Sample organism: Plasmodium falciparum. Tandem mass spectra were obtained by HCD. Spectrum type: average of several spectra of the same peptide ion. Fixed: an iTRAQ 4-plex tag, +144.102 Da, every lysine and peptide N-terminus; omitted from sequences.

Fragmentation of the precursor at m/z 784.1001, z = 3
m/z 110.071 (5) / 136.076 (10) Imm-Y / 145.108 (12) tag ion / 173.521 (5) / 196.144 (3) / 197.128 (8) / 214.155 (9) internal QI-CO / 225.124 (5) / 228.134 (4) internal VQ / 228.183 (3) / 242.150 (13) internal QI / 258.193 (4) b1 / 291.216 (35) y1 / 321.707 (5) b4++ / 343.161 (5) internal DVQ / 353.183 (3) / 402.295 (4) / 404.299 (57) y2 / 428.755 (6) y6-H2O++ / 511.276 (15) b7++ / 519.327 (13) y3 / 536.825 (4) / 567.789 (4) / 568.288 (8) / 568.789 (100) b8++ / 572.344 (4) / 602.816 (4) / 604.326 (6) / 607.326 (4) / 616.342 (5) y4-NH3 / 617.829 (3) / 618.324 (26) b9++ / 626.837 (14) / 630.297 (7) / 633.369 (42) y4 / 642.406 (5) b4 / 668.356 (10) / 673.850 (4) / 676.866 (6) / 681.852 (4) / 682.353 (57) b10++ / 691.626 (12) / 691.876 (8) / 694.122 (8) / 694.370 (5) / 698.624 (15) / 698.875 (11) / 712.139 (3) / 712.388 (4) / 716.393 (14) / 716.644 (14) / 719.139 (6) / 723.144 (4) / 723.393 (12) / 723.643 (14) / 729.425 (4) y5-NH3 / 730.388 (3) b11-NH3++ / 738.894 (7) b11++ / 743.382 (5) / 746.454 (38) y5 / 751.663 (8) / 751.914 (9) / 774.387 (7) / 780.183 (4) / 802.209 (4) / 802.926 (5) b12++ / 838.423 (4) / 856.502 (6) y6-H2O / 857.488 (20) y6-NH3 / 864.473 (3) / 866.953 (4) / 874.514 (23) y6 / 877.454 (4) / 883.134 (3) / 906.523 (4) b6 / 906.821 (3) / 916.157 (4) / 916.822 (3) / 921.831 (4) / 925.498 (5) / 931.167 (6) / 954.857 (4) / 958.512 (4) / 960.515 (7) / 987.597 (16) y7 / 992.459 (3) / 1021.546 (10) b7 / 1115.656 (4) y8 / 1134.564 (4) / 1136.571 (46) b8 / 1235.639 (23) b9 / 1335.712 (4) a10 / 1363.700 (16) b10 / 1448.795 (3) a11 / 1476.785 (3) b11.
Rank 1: IIRDTYDDVQIQINDLK [99%]
Modified residues: only the fixed ones | Molecular formula: C98[13C]6H172N26[15N]2O33 | Calculated mass: 2349.2784 Da | Share of listed intensity explained: 65% | Bonds covered: 13 of 16